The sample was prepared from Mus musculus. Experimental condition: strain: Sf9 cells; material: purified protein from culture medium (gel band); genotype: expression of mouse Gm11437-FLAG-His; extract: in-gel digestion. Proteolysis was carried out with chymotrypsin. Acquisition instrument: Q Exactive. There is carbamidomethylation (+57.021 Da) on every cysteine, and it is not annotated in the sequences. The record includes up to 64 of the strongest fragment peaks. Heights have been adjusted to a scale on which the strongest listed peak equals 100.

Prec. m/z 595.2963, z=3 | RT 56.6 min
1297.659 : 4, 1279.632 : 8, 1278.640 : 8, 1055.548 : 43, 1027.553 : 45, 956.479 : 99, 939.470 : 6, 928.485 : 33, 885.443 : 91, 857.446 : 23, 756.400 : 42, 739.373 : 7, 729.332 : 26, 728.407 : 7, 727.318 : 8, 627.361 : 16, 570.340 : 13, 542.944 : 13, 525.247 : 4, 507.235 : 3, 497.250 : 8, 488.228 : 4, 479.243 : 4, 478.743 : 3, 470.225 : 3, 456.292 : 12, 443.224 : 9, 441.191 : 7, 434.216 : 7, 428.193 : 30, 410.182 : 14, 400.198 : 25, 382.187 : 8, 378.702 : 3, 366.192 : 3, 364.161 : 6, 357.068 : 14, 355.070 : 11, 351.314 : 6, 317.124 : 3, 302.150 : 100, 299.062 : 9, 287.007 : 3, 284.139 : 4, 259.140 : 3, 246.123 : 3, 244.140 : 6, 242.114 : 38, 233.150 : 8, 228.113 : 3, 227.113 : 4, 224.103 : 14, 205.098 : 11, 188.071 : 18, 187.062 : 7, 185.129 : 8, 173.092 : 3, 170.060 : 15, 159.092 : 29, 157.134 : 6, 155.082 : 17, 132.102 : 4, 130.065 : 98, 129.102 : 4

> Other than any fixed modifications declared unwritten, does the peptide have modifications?
Nope.

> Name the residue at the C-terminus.
W, tryptophan.

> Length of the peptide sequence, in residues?
Number of residues: 16.

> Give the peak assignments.
y1 at 205.098; y2 at 302.150; y3 at 488.228; y6 at 729.332; b2 at 244.140; b4 at 456.292; b5 at 570.340; b6 at 627.361; b7 at 756.400; b7^2 at 378.702; b8 at 885.443; b8^2 at 443.224; b9 at 956.479; b9^2 at 478.743; b10 at 1055.548; y2-H2O at 284.139; b2-NH3 at 227.113; b7-NH3 at 739.373; b8-H2O^2 at 434.216; b9-NH3^2 at 470.225; b13-H2O at 1278.640; b13-NH3 at 1279.632; a7 at 728.407; a8 at 857.446; a9 at 928.485; a10 at 1027.553; PG internal at 155.082; PGS-H2O internal at 224.103; PGS internal at 242.114; PGSW internal at 428.193; PGSWP internal at 525.247; immonium W at 159.092; b9^2+i at 479.243

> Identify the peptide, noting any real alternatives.
SRIVNGEEAVPGSWPW, 99%

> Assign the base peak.
For m/z 302.150, the assignment is y2: the last 2 residues (PW), charge 1+.

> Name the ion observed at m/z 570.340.
m/z: 570.340 | Ion: b5 | Description: the first 5 residues (SRIVN), charge 1+

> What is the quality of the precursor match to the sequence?
The mass error is -1.0 ppm, as the calculated m/z is 595.2969.